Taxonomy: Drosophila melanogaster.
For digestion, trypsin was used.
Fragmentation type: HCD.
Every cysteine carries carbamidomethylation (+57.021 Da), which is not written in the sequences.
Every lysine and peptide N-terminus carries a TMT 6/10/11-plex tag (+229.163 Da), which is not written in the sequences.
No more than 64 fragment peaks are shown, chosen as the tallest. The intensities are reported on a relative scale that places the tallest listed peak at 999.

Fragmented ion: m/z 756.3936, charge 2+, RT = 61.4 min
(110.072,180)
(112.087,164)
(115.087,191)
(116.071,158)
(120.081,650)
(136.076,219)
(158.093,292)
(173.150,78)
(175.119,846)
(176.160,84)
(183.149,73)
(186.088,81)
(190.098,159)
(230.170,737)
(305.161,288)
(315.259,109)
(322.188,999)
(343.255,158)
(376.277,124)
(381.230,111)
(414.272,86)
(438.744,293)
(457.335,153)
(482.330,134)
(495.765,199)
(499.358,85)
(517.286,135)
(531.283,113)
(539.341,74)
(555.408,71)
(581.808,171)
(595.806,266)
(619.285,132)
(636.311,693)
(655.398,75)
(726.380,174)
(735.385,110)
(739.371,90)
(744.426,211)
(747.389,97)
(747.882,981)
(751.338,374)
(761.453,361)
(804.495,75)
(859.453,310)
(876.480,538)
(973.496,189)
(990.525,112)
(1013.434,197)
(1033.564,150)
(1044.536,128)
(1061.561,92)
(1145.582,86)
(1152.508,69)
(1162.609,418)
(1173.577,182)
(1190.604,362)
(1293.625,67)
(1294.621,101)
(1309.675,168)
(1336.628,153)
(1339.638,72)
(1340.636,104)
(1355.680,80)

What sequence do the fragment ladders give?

Charge 2+ and m/z 756.3936 put the neutral mass of the precursor at 1510.773 Da.

Beginning at water plus a proton (19.018), read the y ions from the C-terminus:
y1 175.119: +156.101 = R
y2 322.188: +147.069 = F
y? 636.311: +314.123 = possibly Q + W
y? 751.338: +115.027 = D
y? 1013.434: +262.096 = possibly D + F, or M + M
Going from the last y ion to the whole peptide (MH+): 498.35 = possibly L/I + R, after taking off the terminal +229.16

The b ions, taken from the N-terminus, build up from a proton (1.007):
b1 343.255: +342.248 = L/I with the terminal +229.16
b2 499.358: +156.103 = R
b4 761.453: +262.095 = possibly D + F, or M + M
b5 876.480: +115.027 = D
b6 990.525: +114.045 = N
b7 1061.561: +71.036 = A
b8 1190.604: +129.043 = E
(MH+ - H2O) less the final b ion: 303.17 = possibly F + R

These steps get as far as LR[262.095]DNAEFR, leaving the gaps open. L = Leu or Ile.

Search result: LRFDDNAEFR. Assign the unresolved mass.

Gap 262.095 -> FD (262.095)
Peptide mass: 1510.773 Da (calculated).

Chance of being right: 99%
Labelled peaks: y1 175.119, y2 322.188, y5 636.311, y6 751.338, y8 1013.434, b1 343.255, b2 499.358, b4 761.453, b5 876.480, b5 2+ 438.744, b6 990.525, b6 2+ 495.765, b7 1061.561, b7 2+ 531.283, b8 1190.604, b8 2+ 595.806, y1-NH3 158.093, y2-NH3 305.161, y5-NH3 619.285, y9-NH3 1152.508, b2-NH3 482.330, b4-NH3 744.426, b5-NH3 859.453, b6-NH3 973.496, b7-NH3 1044.536, b8-NH3 1173.577, a1 315.259, a7 1033.564, a8 1162.609, p-H2O 2+ 747.389, p-NH3 2+ 747.882, internal NA 186.088, R-NH3 immonium 112.087, F immonium 120.081, tag ion 230.170